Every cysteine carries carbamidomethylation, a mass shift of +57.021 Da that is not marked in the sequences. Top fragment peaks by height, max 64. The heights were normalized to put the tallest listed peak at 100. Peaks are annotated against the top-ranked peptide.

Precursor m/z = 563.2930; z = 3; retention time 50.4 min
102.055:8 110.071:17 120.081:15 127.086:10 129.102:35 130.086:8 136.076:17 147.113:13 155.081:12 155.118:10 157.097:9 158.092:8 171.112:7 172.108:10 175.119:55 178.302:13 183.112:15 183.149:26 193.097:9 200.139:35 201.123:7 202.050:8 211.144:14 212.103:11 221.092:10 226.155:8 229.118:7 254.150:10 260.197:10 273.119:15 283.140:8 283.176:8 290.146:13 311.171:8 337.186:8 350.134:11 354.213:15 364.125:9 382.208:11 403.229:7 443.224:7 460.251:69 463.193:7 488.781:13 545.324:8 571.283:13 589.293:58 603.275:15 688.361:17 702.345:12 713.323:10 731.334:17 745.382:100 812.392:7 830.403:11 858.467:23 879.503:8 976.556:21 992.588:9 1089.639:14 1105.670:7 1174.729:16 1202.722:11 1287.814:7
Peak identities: 745.38 = y7, 460.25 = y4, 589.29 = y5, 175.12 = y1, 129.10 = internal GV-CO, 858.47 = y8, 136.08 = imm Y, 688.36 = y6, 731.33 = b8, 273.12 = y2-NH3, 354.21 = a5, 603.28 = internal PGVGYE, 571.28 = y5-H2O, 290.15 = y2, 155.08 = internal GP, 382.21 = b5, 350.13 = internal GYE, 212.10 = internal GPG, 830.40 = b9, 221.09 = internal GY, 713.32 = b8-H2O, 254.15 = internal PGV, 127.09 = internal GP-CO, 193.10 = internal GY-CO, 157.10 = internal GV, 311.17 = internal GPGV, 283.14 = b4, 102.06 = imm E, 158.09 = y1-NH3, 812.39 = b9-H2O, 443.22 = y4-NH3, 229.12 = internal EV, 201.12 = internal EV-CO, 171.11 = internal IG, 403.23 = y3
Best hit: AGPGVGYEVIGVEGLDR (very strong)
Theoretical neutral mass: 1686.8577 Da | Matched intensity: 64% | Cleavages seen: 11 of 16

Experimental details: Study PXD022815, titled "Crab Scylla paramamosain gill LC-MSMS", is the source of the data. Species: Scylla paramamosain. The protease here was trypsin. The mass spectrometer used was Orbitrap Fusion Lumos, with HCD as the fragmentation method.